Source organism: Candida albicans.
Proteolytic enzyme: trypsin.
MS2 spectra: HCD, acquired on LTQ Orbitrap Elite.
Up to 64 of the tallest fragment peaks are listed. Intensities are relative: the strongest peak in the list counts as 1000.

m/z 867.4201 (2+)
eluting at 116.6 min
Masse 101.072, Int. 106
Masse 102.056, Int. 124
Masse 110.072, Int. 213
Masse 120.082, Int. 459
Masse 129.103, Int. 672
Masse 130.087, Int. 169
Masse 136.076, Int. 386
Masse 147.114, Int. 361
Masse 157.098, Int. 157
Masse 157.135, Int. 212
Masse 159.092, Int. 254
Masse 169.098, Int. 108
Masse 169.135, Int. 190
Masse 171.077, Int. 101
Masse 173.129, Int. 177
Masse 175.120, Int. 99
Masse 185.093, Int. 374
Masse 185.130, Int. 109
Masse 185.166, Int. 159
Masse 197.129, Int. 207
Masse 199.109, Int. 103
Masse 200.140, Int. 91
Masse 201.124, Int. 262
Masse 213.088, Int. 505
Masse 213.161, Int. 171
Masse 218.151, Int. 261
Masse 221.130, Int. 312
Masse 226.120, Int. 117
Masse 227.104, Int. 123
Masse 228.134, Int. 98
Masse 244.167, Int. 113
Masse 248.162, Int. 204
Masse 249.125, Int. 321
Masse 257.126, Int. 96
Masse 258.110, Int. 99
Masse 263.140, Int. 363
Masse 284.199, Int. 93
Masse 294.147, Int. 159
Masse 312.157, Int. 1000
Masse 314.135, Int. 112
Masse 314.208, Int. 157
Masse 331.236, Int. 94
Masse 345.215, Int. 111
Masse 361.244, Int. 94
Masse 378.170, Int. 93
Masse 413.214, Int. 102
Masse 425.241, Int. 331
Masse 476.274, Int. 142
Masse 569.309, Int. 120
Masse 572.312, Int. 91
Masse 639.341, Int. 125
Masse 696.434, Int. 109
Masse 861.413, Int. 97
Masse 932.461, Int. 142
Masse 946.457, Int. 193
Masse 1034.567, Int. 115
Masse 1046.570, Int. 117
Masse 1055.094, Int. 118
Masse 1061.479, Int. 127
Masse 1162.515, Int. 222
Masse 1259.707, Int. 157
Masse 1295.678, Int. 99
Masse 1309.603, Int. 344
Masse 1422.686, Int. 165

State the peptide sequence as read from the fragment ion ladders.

Precursor m/z 867.4201 at 2+ works out to 1732.826 Da neutral mass.

Series: y; read from: C-terminus; start: water plus a proton (19.018):
y1 147.114: +128.096 = K
y2 248.162: +101.048 = T
y3 361.244: +113.082 = L/I
y4 476.274: +115.030 = D
y5 639.341: +163.067 = Y
y? 946.457: +307.116 = tentatively C(+57.02) + F, order unknown
y? 1061.479: +115.022 = D
y? 1309.603: +248.124 = tentatively F + T, order unknown
y? 1422.686: +113.083 = L/I
From: last y ion; to: whole peptide (MH+); difference: 311.15 = an unresolved gap

b ladder as read from the N-terminus, with a proton (1.007) as the base:
b2 213.088: +212.081 = tentatively D + P, order unknown
b3 312.157: +99.069 = V
b4 425.241: +113.084 = L/I
b5 572.312: +147.071 = F

b 572.312 plus y 1061.479 differs from the neutral mass plus two protons by 101.05 = T

Sequence with mass gaps: <212.081>VLFTD<307.116>YDLTK. Mass does not tell L from I, so L stands for either.

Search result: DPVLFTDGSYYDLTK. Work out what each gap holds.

212.081 = DP (calculated 212.080)
307.116 = GSY (calculated 307.117)
Its calculated mass is 1732.820 Da, and the precursor gives 1732.826.

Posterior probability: 99%
Annotation:
ion	m/z
b3	312.157
y1-H2O	129.103
b2	213.088
F immonium	120.082
Y immonium	136.076
a2	185.093
y1	147.114
y11	1309.603
b4	425.241
int FT	249.125
int FT-CO	221.130
int PV	197.129
y2	248.162
y8	946.457
int PV-CO	169.135
int VL	213.161
y1-NH3	130.087
y12	1422.686
b3-H2O	294.147
int VL-CO	185.166
y4	476.274
y9	1061.479
y5	639.341
y3	361.244
b5	572.312